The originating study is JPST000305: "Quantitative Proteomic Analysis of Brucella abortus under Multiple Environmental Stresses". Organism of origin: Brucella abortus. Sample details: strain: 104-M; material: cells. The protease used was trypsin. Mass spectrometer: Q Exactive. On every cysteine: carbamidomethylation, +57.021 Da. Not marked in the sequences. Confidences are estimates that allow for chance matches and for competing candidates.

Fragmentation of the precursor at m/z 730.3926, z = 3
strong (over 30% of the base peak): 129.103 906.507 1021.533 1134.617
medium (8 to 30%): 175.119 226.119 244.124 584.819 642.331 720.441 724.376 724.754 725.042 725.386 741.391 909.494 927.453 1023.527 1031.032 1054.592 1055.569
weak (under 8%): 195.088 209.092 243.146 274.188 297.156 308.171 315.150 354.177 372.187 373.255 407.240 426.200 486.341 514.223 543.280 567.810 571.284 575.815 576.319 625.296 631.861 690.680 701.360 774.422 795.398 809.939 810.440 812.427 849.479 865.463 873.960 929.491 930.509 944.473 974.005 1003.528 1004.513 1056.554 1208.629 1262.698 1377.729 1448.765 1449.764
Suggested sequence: KNEAQAVADKLN(+0.98)GESFIVVR
Chance of being right: 99%
Close rivals: none found
PTMs: deamidation on N12
Molecular formula: C95H157N27O32
Mass error: +3.3 ppm
Explained intensity: 69%
Bond coverage: 18 of 19
Source protein: Large ribosomal subunit protein bL9 (rplI, Q57ER5)
Residues: 62-81
Protein's organism: Brucella abortus
Precursor neutral mass: 2188.156 Da
Order taken from the database: S15-F16
Peak labels: y1 (175.119), b2-17 (226.119), b2 (243.146), y2 (274.188), b3-18 (354.177), b3 (372.187), y3 (373.255), b4-17 (426.200), y4 (486.341), y10^2 (567.810), b5 (571.284), b11-18^2 (575.815), b11-18^2+i (576.319), b11^2 (584.819), b6-17 (625.296), y11^2 (631.861), b6 (642.331), y6 (720.441), precursor-18^3 (724.376), b7 (741.391), y14^2 (774.422), b8-17 (795.398), y15^2 (809.939), b8 (812.427), y7 (849.479), y16-17^2 (865.463), y16^2 (873.960), y8 (906.507), y17^2 (909.494), b9 (927.453), y18^2 (974.005), y9-18 (1003.528), y9-17 (1004.513), y9 (1021.533), y19^2 (1031.032), y10 (1134.617), y11 (1262.698), y12 (1377.729), y13 (1448.765), y13+i (1449.764)